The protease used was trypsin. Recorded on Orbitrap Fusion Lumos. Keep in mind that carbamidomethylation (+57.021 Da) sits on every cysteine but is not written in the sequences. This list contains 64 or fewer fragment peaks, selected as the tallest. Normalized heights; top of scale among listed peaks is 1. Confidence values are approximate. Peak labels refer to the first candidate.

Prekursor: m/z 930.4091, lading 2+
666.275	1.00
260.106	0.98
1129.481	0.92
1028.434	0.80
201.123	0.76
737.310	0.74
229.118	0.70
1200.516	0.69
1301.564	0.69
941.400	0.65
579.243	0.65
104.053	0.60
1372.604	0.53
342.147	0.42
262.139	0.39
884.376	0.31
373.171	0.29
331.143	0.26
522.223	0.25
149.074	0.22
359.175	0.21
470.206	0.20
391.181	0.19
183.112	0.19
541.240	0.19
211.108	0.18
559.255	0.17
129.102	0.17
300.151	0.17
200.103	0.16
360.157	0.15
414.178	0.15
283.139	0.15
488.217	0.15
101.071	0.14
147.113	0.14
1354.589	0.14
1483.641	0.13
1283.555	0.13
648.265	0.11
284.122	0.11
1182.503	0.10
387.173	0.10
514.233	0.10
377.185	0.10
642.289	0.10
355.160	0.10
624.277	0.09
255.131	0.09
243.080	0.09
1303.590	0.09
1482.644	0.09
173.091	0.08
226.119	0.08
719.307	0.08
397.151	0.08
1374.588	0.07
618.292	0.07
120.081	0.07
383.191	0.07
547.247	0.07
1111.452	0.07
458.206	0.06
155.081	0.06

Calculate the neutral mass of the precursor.
In daltons, 1858.804, from (m/z − 1.00728) × 2.

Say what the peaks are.
101.071: imm(Q) | 104.053: imm(M) | 120.081: imm(F) | 129.102: y1-H2O | 147.113: y1 | 155.081: internal AT-H2O | 173.091: internal AT | 200.103: internal QA | 201.123: a2 | 211.108: b2-H2O | 229.118: b2 | 260.106: internal MQ | 262.139: y2 | 331.143: internal MQA | 342.147: b3-H2O | 359.175: internal VMQ | 360.157: b3 | 373.171: y3-H2O | 391.181: y3 | 470.206: b4-H2O | 488.217: b4 | 522.223: y4 | 541.240: b5-H2O | 559.255: b5 | 579.243: y5 | 642.289: b6-H2O | 648.265: y6-H2O | 666.275: y6 | 719.307: y7-H2O | 737.310: y7 | 884.376: y8 | 941.400: y9 | 1028.434: y10 | 1129.481: y11 | 1182.503: y12-H2O | 1200.516: y12 | 1283.555: y13-H2O | 1301.564: y13 | 1354.589: y14-H2O | 1372.604: y14 | 1482.644: y15-H2O | 1483.641: y15-NH3

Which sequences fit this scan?
EVMQATATSGFASGMEDK (very high)